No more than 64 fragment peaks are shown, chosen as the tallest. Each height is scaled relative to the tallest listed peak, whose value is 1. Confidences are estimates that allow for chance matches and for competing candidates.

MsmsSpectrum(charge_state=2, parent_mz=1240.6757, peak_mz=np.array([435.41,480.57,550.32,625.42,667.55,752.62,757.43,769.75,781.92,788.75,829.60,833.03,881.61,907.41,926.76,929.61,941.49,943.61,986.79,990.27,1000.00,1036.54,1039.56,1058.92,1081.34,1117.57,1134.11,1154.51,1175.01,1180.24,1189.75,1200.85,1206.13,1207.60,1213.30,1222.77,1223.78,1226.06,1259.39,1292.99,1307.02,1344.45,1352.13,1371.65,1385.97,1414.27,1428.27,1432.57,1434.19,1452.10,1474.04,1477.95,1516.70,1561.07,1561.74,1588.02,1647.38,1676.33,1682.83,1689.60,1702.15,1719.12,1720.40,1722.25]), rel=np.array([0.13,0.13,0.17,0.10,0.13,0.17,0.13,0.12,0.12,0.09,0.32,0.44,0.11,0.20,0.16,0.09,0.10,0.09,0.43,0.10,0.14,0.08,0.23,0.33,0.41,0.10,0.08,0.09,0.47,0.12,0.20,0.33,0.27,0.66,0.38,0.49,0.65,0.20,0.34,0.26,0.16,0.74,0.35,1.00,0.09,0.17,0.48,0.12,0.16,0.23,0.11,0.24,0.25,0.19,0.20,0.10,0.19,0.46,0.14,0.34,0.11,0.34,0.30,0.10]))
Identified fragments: none
Match: unassigned
Neutral mass: 2479.337 Da

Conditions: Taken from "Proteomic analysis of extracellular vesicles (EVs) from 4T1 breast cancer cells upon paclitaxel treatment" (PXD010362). Species of origin: Mus musculus. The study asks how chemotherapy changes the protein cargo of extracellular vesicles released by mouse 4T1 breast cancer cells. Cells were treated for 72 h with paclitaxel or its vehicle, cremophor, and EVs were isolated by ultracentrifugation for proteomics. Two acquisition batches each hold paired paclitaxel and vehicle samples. Run on LTQ Orbitrap Elite. Fragment m/z values are accurate only to about 0.5.